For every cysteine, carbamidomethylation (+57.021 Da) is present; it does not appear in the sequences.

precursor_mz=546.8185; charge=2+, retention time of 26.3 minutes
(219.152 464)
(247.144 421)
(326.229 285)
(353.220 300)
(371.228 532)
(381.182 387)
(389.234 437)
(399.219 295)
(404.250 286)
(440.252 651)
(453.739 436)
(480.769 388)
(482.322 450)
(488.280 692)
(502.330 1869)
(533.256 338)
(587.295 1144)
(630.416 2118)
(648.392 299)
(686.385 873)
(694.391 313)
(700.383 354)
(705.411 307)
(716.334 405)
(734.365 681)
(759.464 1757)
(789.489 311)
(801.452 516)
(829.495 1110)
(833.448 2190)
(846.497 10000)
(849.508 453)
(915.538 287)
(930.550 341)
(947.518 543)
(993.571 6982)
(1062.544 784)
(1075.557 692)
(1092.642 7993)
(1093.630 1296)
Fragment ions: y(3) = 389.234, y(4) = 502.330, y(5) = 630.416, y(6) = 759.464, y(7) = 846.497, y(8) = 993.571, b(2) = 247.144, b(7) = 833.448, y(3)-H2O = 371.228, y(8)-H2O++ = 488.280, b(6)-H2O = 686.385, a(2) = 219.152, prec = 1092.642
Peptide candidates: {"VFSEKLEIK": "99%"}
Monoisotopic mass: 1091.6227 Da
Error: -0.2 ppm
Protein: GspD-like type II secretion system secretin protein (Fjoh_0618, A5FMB4)

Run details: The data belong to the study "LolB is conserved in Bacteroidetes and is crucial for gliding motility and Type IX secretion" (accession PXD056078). Organism(s): Flavobacterium johnsoniae. Proteins were proteolysed with trypsin. Source instrument: timsTOF Pro.